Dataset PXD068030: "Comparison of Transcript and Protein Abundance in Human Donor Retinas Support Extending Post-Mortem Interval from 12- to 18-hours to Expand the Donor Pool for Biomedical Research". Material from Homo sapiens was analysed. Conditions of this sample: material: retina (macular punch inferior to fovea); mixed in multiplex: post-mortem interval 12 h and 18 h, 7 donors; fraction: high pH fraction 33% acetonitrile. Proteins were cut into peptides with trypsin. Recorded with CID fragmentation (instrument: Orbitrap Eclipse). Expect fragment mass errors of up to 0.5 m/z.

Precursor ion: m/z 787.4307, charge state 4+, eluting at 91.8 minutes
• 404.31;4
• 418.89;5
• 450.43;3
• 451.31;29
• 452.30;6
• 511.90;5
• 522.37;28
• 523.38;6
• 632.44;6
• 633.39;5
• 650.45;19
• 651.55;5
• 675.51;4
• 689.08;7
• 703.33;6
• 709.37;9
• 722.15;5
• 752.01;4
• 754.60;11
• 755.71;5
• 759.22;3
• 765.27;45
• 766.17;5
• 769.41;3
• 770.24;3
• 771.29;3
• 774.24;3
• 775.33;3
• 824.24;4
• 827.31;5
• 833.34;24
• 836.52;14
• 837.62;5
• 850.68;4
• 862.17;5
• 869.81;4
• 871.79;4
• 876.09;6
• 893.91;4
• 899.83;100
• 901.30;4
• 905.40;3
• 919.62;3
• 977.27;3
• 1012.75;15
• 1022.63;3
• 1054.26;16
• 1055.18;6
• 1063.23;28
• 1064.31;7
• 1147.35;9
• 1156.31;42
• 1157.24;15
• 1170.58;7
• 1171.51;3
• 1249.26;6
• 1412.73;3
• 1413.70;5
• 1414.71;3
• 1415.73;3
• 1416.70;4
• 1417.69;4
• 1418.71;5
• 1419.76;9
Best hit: (tmtpro)-K(tmtpro)GDILQIMSQDDATWWQAK(tmtpro)
Confidence in the match: confident
Modifications: a TMTpro tag on the N-terminus, a TMTpro tag on K1 and a TMTpro tag on K19
Calculated monoisotopic mass: 3145.7052 Da
Protein match: MAGUK p55 subfamily member 7 (MPP7, Q5T2T1)
Residues: 258-276
Taxon: Homo sapiens
Observed mass: 3145.694 Da
Peak labels:
ion	m/z
y1	451.31
y2	522.37
y3	650.45
y4	836.52
b8^2	754.60
b10^2	862.17
b11^2	919.62
b12^2	977.27
b13^2	1012.75
b15^2	1156.31
b16^2	1249.26
b15-18^2	1147.35
b14-18^2 or y15-18^2	1054.26
y15^2 or b14^2	1063.23
y1 iso1	452.30
y2 iso1	523.38
y3 iso1	651.55
y4 iso1	837.62